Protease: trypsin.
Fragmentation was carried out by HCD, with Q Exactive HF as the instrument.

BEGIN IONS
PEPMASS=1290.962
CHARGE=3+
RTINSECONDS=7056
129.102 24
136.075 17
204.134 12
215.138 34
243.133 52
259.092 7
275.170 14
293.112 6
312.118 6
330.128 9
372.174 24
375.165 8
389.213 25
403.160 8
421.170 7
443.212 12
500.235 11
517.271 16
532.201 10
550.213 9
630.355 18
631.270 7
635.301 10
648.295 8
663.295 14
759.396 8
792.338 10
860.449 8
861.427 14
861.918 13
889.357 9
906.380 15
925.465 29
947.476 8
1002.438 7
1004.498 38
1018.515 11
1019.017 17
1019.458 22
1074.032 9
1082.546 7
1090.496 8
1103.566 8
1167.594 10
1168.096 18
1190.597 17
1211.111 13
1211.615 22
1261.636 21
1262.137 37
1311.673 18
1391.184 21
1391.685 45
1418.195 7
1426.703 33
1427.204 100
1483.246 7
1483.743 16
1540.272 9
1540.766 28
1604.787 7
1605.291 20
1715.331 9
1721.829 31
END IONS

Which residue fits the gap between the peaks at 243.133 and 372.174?
The distance between the peaks is 129.041, which fits the residue mass of glutamate (E), 129.043.

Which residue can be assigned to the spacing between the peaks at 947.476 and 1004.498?
The peaks are 57.022 apart, matching glycine (G) with residue mass 57.021.

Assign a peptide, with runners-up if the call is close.
LEEAGYENIAC(+57.02)VTSGLQSVKPGTFESVGSTELQNAGK [99%]

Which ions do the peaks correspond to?
y1-H2O 129.102 | immonium Y 136.075 | y2 204.134 | a2 215.138 | b2 243.133 | EE internal 259.092 | y3 275.170 | YE internal 293.112 | EEA-H2O internal 312.118 | EEA internal 330.128 | b3 372.174 | y4 389.213 | EAGY internal 421.170 | b4 443.212 | b5 500.235 | y5 517.271 | y6 630.355 | a6 635.301 | b6 663.295 | y7 759.396 | b7 792.338 | y8 860.449 | b8-NH3 889.357 | b8 906.380 | y18++ 925.465 | y9 947.476 | b9-NH3 1002.438 | y10 1004.498 | y20++ 1018.515 | y20++ 13C 1019.017 | b9 1019.458 | y21-NH3++ 1074.032 | y21++ 1082.546 | b10 1090.496 | y11 1103.566 | y23++ 1167.594 | y23++ 13C 1168.096 | y12 1190.597 | y24++ 1211.111 | y24++ 13C 1211.615 | y25++ 1261.636 | y25++ 13C 1262.137 | y27++ 1391.184 | y27++ 13C 1391.685 | y28-NH3++ 1418.195 | y28++ 1426.703 | y28++ 13C 1427.204 | y29++ 1483.246 | y29++ 13C 1483.743 | y30++ 1540.272 | y30++ 13C 1540.766 | y31++ 1604.787 | y31++ 13C 1605.291 | y17 1721.829

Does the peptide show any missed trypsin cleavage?
Missed sites: 0.

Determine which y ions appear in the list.
y2, y3, y4, y5, y6, y7, y8, y9, y10, y11, y12, y17, y18, y20, y21, y23, y24, y25, y27, y28, y29, y30 and y31.

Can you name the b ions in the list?
b2, b3, b4, b5, b6, b7, b8, b9 and b10.

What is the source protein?
Rhodanese-like domain-containing protein 9, chloroplastic (STR9, O48529, Arabidopsis thaliana), residues 158 to 194.